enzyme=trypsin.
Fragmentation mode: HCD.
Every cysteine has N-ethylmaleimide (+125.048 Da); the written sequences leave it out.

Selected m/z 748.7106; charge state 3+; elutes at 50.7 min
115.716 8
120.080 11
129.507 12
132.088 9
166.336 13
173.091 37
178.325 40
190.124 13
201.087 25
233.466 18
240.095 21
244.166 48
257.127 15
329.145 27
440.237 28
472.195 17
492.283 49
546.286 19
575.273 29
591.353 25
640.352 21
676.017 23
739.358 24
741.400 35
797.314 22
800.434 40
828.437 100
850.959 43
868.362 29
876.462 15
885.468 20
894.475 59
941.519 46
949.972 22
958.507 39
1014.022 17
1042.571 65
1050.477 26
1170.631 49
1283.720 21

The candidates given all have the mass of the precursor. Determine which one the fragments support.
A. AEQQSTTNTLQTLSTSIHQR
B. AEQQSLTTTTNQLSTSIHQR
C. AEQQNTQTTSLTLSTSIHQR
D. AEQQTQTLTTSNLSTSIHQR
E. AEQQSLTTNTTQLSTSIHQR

Selected: A, AEQQSTTNTLQTLSTSIHQR. Matches (b and y ions) = 14 for A, 10 for B, 10 for C, 9 for D and 11 for E.

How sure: secure, 99%
Fragment matches: y3 440.24, y5 640.35, y6 741.40, y7 828.44, y8 941.52, y9 1042.57, y10 1170.63, y11 1283.72, y14++ 800.43, y15++ 850.96, y16++ 894.48, y17++ 958.51, b2 201.09, b3 329.15, y16-H2O++ 885.47, y17-NH3++ 949.97, y18-NH3++ 1014.02, a2 173.09, QQ internal 257.13